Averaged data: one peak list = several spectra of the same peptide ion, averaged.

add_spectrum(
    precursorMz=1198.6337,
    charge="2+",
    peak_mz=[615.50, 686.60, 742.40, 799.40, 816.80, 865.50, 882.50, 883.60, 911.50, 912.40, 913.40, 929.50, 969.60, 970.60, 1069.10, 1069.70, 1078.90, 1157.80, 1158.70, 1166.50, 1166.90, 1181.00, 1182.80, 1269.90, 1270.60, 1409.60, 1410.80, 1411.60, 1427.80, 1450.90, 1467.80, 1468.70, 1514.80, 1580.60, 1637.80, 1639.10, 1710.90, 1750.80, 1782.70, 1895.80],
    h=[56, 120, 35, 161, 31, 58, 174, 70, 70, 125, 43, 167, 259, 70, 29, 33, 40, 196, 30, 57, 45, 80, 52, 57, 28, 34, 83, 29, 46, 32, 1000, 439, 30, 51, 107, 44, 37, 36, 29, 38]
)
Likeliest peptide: QIQEM[Oxidation]LGLPTSNVSPVALQQAR [almost certain]
Chemical formula: C102H174N30O34S; Cleavages seen: 8 of 21; Order not fixed by the main ion series: Q1-L6, G7-L8, P9-T10, N12-V13, P15-V16, L18-R22
Annotated peaks:
615.50: y5
686.60: y6
742.40: b6-NH3
799.40: b7-NH3
865.50: y8-NH3
882.50: y8
883.60: y8 M+1
911.50: b8-H2O
912.40: b8-NH3
913.40: b8-NH3 M+1
929.50: b8
969.60: y9
970.60: y9 M+1
1069.10: y20-H2O++
1182.80: y11
1269.90: y12
1409.60: b13-H2O
1410.80: b13-NH3
1427.80: b13
1450.90: y14-NH3
1467.80: y14
1468.70: y14 M+1
1514.80: b14
1637.80: y16
1710.90: b16

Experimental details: Species of origin: Schizosaccharomyces pombe. Method used for fragmentation: CID. Fragments were measured at unit resolution, so match them within 0.5 m/z.